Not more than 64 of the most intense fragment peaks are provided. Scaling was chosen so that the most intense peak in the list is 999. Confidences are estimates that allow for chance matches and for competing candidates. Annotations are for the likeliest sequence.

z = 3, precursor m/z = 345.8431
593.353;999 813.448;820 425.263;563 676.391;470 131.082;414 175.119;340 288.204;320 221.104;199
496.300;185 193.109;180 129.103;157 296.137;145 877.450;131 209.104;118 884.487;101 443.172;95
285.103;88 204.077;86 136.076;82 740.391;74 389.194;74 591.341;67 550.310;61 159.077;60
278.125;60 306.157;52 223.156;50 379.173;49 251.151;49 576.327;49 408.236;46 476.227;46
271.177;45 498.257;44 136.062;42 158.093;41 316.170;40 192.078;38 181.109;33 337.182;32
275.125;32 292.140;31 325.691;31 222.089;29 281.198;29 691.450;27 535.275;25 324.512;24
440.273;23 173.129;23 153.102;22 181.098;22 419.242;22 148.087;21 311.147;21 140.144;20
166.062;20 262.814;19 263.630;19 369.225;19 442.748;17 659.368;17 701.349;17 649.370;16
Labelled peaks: a2 (131.08); y1-NH3 (158.09); b2 (159.08); y1 (175.12); internal-AH-CO (181.11); internal-AH (209.10); b4²⁺ (222.09); internal-HL-CO (223.16); internal-HL (251.15); y2-NH3 (271.18); b3-H2O (278.13); internal-HM[+15.9949] (285.10); y2 (288.20); b3 (296.14); internal-PAH (306.16); parent-CH4SO³⁺ (324.51); b4-CH4SO (379.17); y3-NH3 (408.24); internal-PAHL (419.24); y3 (425.26); b4 (443.17); b5-CH4SO (476.23); y4 (496.30); y5-NH3 (576.33); y5 (593.35); y6-CH4SO (676.39); y6 (740.39); y7-CH4SO (813.45); y7 (877.45); y8-CH4SO (884.49)
Best hit: SAHM[+15.9949]PAHLR (0.99)
Modifications: oxidation on M4
Elemental formula: C43H70N16O12S
Backbone bonds with an ion: 7 of 8
Source protein: Marginal zone B- and B1-cell-specific protein (MZB1, Q8WU39)
Protein positions: 41-49
Taxon: Homo sapiens
Observed mass: 1034.507 Da
Order not fixed by the main ion series: S1-A2

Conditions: This one is from Homo sapiens. Sample conditions: material: lung tumor tissue; clinical group: non-small cell lung carcinoma; extract: MHC class I immunoprecipitation (W6/32), eluted peptides. The peptides were not produced by a protease digestion step. What were the spectra measured on? orbitrap.